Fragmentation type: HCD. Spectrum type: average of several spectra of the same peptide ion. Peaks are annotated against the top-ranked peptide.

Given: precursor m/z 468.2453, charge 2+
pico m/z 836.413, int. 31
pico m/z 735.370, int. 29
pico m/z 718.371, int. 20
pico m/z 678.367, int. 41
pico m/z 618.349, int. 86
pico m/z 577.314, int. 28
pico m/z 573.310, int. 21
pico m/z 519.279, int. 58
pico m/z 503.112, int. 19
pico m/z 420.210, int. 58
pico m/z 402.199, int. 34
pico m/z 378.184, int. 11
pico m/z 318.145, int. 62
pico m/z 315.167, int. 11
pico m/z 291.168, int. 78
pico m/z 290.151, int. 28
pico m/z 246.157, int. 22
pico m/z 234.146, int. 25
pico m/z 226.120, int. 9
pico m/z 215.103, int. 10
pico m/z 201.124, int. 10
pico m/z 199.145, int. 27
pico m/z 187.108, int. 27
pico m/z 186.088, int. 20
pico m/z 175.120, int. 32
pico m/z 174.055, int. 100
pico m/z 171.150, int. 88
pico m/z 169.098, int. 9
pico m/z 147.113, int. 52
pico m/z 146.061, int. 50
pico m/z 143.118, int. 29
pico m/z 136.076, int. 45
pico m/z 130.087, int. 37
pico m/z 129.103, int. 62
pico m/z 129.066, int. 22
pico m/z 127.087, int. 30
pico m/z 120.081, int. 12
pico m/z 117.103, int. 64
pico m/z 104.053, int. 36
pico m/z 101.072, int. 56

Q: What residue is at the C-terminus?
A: That is lysine (K).

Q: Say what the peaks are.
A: 147.113 is y1 +K | 234.146 is y2 +S | 291.168 is y3 +G | 420.210 is y4 +E | 519.279 is y5 +V | 618.349 is y6 +V | 836.413 is y7 +W(diox) | 318.145 is b2 +VW(diox) | 129.103 is y1-H2O | 130.087 is y1-NH3 | 402.199 is y4-H2O | 290.151 is a2

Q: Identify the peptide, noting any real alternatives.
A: VW(diox)VVEGSK
Match probability: 99%